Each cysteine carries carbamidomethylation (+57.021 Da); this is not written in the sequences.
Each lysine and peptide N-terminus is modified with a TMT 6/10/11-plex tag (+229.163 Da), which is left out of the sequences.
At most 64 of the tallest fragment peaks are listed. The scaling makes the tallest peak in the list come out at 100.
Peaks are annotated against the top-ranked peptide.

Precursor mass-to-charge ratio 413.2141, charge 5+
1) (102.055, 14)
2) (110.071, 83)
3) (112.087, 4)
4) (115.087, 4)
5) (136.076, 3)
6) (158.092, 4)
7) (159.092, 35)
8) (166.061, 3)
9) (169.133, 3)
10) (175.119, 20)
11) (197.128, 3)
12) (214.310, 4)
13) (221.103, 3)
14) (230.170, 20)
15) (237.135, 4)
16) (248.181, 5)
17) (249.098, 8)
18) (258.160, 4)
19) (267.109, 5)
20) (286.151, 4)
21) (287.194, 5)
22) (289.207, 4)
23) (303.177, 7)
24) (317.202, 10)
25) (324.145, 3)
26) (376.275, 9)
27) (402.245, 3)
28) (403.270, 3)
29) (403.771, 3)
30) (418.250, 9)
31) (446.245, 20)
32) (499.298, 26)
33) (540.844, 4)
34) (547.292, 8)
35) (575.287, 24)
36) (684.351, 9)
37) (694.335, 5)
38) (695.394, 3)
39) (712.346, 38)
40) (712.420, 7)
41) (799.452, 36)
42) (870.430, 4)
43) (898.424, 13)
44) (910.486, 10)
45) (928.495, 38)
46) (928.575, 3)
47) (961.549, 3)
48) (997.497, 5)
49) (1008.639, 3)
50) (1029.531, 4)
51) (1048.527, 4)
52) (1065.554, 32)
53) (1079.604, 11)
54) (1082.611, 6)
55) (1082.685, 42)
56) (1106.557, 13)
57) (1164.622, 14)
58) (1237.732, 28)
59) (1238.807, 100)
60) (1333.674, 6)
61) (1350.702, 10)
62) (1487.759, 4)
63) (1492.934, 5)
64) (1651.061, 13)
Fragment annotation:
| m/z | ion |
|---|---|
| 175.119 | y1 +R |
| 303.177 | y2 +Q |
| 402.245 | y3 +V |
| 499.298 | y4 +P |
| 712.420 | y6 +GR |
| 799.452 | y7 +S |
| 928.495 | y8 +E |
| 1065.554 | y9 +H |
| 1164.622 | y10 +V |
| 1350.702 | y11 +W |
| 1487.759 | y12 +H |
| 317.202 | b1 +S |
| 446.245 | b2 +E |
| 575.287 | b3 +E |
| 712.346 | b4 +H |
| 898.424 | b5 +W |
| 997.497 | b6 +V |
| 158.092 | y1-NH3 |
| 286.151 | y2-NH3 |
| 695.394 | y6-NH3 |
| 910.486 | y8-H2O |
| 1048.527 | y9-NH3 |
| 1333.674 | y11-NH3 |
| 694.335 | b4-H2O |
| 289.207 | a1 |
| 418.250 | a2 |
| 547.292 | a3 |
| 684.351 | a4 |
| 870.430 | a5 |
| 169.133 | internal PV-CO |
| 197.128 | internal PV |
| 237.135 | internal VH |
| 249.098 | internal EH-H2O |
| 267.109 | internal EH |
| 324.145 | internal HW |
| 102.055 | immonium E |
| 110.071 | immonium H |
| 112.087 | immonium R-NH3 |
| 159.092 | immonium W |
| 230.170 | whole tag |
Candidate sequences: {"SEEHWVHESGRPVQR": 0.99}
Chemical formula: C86[13C]4H137N28[15N]O27; Precursor error: -0.1 ppm; Taxon: Homo sapiens; Neutral mass: 2061.034 Da; Cleavage: one end was not made by the enzyme; Order not shown by the fragments: G10-R11

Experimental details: This one is from Homo sapiens. Recorded for this sample: material: esophageal biopsy; multiplexed: Barrett's esophagus, paired adjacent normal and non-Barrett's control biopsies. The sample was digested using trypsin. Data were collected on Q Exactive HF-X. Fragments with a clear isotope pattern were recalculated as singly charged ions.